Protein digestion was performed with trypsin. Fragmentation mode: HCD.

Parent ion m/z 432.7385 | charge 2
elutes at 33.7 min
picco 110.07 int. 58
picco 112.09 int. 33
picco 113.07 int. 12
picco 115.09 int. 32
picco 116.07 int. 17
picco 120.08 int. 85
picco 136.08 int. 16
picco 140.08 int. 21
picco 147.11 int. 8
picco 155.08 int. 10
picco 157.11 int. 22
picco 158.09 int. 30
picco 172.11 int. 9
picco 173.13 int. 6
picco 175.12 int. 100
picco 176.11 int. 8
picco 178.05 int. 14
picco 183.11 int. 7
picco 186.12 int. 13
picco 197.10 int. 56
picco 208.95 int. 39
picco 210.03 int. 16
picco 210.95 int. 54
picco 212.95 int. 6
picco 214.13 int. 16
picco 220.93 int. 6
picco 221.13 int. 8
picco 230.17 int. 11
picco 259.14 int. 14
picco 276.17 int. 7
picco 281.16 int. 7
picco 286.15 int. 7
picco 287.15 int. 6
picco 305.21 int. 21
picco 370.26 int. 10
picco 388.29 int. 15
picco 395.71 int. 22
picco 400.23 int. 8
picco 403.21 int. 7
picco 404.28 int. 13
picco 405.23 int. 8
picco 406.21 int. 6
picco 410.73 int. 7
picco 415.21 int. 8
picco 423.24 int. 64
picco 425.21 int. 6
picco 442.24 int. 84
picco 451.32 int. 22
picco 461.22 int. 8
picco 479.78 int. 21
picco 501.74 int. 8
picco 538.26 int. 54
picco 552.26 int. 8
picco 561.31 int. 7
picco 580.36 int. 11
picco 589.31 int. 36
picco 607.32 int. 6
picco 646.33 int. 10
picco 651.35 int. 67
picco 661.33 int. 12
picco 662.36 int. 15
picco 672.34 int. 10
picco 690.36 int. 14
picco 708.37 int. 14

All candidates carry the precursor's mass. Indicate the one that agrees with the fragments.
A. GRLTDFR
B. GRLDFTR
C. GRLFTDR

Choice B, GRLDFTR. The counts of b and y ions that match are 5 for A, 9 for B and 5 for C.

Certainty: 98%
Peak labels: 112.09 -> R-NH3 immonium | 120.08 -> F immonium | 157.11 -> y1-H2O | 158.09 -> y1-NH3 | 175.12 -> y1 | 197.10 -> b2-NH3 | 214.13 -> b2 | 259.14 -> y2-NH3 | 276.17 -> y2 | 286.15 -> b5-H2O²⁺ | 395.71 -> y6-NH3²⁺ | 405.23 -> y3-H2O | 406.21 -> y3-NH3 | 423.24 -> y3 | 425.21 -> b4-NH3 | 442.24 -> b4 | 538.26 -> y4 | 561.31 -> a5 | 589.31 -> b5 | 651.35 -> y5 | 662.36 -> a6 | 672.34 -> b6-H2O | 690.36 -> b6